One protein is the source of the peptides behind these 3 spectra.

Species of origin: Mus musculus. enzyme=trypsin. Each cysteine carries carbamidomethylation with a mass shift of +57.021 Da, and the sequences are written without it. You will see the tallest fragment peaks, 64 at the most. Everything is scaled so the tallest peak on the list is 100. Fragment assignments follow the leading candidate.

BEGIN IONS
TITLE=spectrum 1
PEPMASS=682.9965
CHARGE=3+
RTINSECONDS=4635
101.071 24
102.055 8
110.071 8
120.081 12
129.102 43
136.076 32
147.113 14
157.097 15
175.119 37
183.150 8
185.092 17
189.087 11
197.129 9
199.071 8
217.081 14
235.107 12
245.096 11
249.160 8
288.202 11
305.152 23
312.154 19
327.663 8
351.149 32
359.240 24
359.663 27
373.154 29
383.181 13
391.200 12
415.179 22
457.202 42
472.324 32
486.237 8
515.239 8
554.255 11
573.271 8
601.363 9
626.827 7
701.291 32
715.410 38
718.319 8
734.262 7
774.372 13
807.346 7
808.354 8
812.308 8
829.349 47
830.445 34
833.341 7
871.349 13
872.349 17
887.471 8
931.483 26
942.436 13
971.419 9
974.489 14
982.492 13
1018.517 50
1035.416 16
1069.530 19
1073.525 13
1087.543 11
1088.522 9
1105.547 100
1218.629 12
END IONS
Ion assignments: 175.12: y_1 | 288.20: y_2 | 359.24: y_3 | 472.32: y_4 | 601.36: y_5 | 715.41: y_6 | 830.45: y_7 | 931.48: y_8 | 1018.52: y_9 | 1105.55: y_10 | 1218.63: y_11 | 185.09: b_2 | 457.20: b_5 | 554.26: b_6 | 701.29: b_7 | 829.35: b_8 | 942.44: b_9 | 1087.54: y_10-H2O | 1088.52: y_10-NH3 | 157.10: a_2 | 189.09: internal ST | 199.07: internal TD-H2O | 217.08: internal TD | 245.10: internal PM(ox) | 373.15: internal PM(ox)Q | 486.24: internal PM(ox)QI | 573.27: internal PM(ox)QIS | 101.07: imm(Q) | 102.06: imm(E)
Peptide: SPSANPM(ox)QISSTDNELAIR, 98%

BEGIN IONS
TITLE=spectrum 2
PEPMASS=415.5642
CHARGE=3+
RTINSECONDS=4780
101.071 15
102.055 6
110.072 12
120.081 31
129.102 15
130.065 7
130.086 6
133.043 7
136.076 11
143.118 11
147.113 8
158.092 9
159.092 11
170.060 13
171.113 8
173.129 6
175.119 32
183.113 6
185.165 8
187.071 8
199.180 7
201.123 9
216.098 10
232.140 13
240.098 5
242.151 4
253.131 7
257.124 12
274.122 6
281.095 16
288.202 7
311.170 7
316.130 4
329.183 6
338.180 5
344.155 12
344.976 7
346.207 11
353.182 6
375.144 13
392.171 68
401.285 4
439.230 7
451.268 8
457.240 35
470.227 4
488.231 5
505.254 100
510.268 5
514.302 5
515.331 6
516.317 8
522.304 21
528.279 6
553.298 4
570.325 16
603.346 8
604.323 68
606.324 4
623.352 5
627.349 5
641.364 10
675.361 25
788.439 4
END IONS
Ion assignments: 175.12: y_1 | 232.14: y_2 | 392.17: y_3 | 505.25: y_4 | 253.13: y_4²⁺ | 604.32: y_5 | 675.36: y_6 | 338.18: y_6²⁺ | 788.44: y_7 | 201.12: b_2 | 329.18: b_3 | 457.24: b_4 | 570.33: b_5 | 641.36: b_6 | 158.09: y_1-NH3 | 375.14: y_3-NH3 | 488.23: y_4-NH3 | 183.11: b_2-H2O | 311.17: b_3-H2O | 439.23: b_4-H2O | 553.30: b_5-NH3 | 623.35: b_6-H2O | 173.13: a_2 | 143.12: internal AV-CO | 171.11: internal AV | 216.10: internal SQ | 242.15: internal QL | 257.12: internal QQ | 274.12: internal LC | 344.16: internal SQQ | 101.07: imm(Q) | 133.04: imm(C(cam))
Peptide: LSQQLAVLCGR, 99%

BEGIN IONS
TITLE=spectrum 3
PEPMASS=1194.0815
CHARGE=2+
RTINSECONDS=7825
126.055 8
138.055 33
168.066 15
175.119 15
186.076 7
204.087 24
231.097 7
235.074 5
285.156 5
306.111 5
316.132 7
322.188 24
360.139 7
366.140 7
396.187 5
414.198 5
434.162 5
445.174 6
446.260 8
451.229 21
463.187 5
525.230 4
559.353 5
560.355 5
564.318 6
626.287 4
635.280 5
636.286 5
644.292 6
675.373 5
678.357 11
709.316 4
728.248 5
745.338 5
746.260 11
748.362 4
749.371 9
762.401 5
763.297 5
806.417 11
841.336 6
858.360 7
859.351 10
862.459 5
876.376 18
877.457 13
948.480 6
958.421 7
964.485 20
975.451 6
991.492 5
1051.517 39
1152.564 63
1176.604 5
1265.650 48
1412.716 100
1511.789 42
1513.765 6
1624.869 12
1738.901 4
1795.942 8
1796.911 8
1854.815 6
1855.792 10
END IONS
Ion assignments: 175.12: y_1 | 322.19: y_2 | 451.23: y_3 | 564.32: y_4 | 678.36: y_5 | 806.42: y_6 | 877.46: y_7 | 964.49: y_8 | 1051.52: y_9 | 1152.56: y_10 | 1265.65: y_11 | 1412.72: y_12 | 1511.79: y_13 | 1624.87: y_14 | 1738.90: y_15 | 1795.94: y_16 | 463.19: b_4 | 763.30: b_7 | 876.38: b_8 | 975.45: b_9 | 316.13: b_3-H2O | 445.17: b_4-H2O | 746.26: b_7-NH3 | 858.36: b_8-H2O | 859.35: b_8-NH3 | 958.42: b_9-NH3 | 231.10: internal TE | 285.16: internal GNL | 360.14: internal TEE | 414.20: internal EGNL
Peptide: MTTEEGNLVFLTSSAQNIEFR, 99%

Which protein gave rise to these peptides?
Cubilin (Cubn, Q9JLB4).